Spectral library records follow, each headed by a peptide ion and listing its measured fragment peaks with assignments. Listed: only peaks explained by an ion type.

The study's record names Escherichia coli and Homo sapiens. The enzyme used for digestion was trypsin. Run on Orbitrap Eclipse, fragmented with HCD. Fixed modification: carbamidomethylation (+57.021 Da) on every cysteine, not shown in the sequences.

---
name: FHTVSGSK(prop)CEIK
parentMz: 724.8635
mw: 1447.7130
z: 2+
mzs: [110.071, 120.081, 129.102, 130.086, 133.043, 147.113, 201.123, 239.114, 257.140, 260.197, 285.134, 290.081, 368.172, 371.229, 386.182, 467.239, 549.270, 642.324, 651.329, 715.861, 733.389, 820.423, 877.445, 882.444, 964.476, 1063.544, 1146.580, 1164.591, 1171.521, 1189.529]
intensities: [12, 3, 9, 4, 3, 11, 3, 6, 19, 7, 100, 4, 11, 4, 20, 5, 10, 11, 11, 27, 5, 3, 11, 3, 32, 28, 13, 56, 3, 3]
assignment: ["imm(H)", "imm(F)", "y1-H2O", "y1-NH3", "imm(C(cam))", "y1", "int. TV", "int. HT", "a2", "y2", "b2", "int. CE", "b3-H2O", "y3-H2O", "b3", "b4-H2O", "y4", "y11-H2O 2+", "y11 2+", "p-H2O 2+", "y5", "y6", "y7", "b8-H2O", "y8", "y9", "y10-H2O", "y10", "b10-H2O", "b10"]
Estimated probability: 90%